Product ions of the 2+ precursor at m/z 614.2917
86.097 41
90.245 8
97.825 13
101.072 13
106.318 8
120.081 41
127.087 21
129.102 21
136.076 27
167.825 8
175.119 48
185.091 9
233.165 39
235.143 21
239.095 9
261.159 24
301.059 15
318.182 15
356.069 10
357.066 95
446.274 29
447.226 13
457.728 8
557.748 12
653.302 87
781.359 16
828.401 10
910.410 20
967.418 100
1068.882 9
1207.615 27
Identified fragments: y1 +R = 175.12 | y5 = 653.30 | y6 +Q = 781.36 | y7 +E = 910.41 | y8 +G = 967.42 | y9^2 +F = 557.75 | b2 +LF = 261.16 | b3 +G = 318.18 | b4 +E = 447.23 | a2 = 233.17 | Imm-L/I = 86.10 | Imm-Q = 101.07 | Imm-F = 120.08
First choice: LFGEQPEHDR
Confidence: 0.99
Could also be: none in contention
Modifications: none
Monoisotopic mass: 1226.5680 Da
Error: +0.7 ppm
Backbone bonds with an ion: 6 of 9
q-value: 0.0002
Precursor neutral mass: 1226.569 Da

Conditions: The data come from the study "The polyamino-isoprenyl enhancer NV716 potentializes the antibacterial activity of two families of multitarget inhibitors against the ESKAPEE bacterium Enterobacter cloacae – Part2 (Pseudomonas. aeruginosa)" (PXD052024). The sample is from Pseudomonas aeruginosa BWHPSA046. Recorded for this sample: strain: PAO1; material: total cell lysate; extract: streptavidin enrichment of desthiobiotin-clicked proteins. The proteins had been digested by trypsin. Measured on Q Exactive Plus. Fragment m/z values are singly charged equivalents where a charge could be assigned, and as recorded otherwise.